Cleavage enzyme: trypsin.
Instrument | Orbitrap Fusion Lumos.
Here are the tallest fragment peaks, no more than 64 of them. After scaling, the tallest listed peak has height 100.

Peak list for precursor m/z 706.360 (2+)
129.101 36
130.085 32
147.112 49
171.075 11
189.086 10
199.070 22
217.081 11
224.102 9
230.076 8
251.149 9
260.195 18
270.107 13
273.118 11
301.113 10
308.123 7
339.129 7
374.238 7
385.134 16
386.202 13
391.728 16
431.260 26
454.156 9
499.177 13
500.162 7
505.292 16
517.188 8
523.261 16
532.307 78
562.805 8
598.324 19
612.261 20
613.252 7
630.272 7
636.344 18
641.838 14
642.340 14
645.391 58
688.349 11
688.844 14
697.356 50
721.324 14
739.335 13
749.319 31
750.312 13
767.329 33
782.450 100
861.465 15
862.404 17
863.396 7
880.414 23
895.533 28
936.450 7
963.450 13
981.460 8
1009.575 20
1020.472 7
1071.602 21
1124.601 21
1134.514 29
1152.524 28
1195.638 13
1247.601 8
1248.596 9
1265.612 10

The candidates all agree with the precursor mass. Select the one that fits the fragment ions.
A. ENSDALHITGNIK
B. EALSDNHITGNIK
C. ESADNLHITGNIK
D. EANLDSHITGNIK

(C)
Ion matches (b and y): 17 for A, 15 for B, 24 for C and 15 for D.

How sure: almost certain, 99%
Fragment assignments:
129.101: y1-H2O+
130.085: y1-NH3+
147.112: y1+
189.086: a2+
199.070: b2-H2O+
217.081: b2+
230.076: internal-DN
251.149: internal-LH
260.195: y2+
270.107: b3-H2O+
273.118: internal-TGN
301.113: internal-ADN
374.238: y3+
385.134: b4-H2O+
386.202: internal-ITGN
391.728: y7++
431.260: y4+
499.177: b5-H2O+
500.162: b5-NH3+
505.292: y9++
517.188: b5+
532.307: y5+
562.805: y10++
598.324: y11++
612.261: b6-H2O+
630.272: b6+
641.838: y12++
642.340: y12++ 13C
645.391: y6+
697.356: precursor-H2O++
739.335: a7+
749.319: b7-H2O+
767.329: b7+
782.450: y7+
862.404: b8-H2O+
880.414: b8+
895.533: y8+
963.450: b9-H2O+
981.460: b9+
1009.575: y9+
1020.472: b10-H2O+
1124.601: y10+
1134.514: b11-H2O+
1152.524: b11+
1195.638: y11+
1247.601: b12-H2O+
1248.596: b12-H2O+ 13C
1265.612: b12+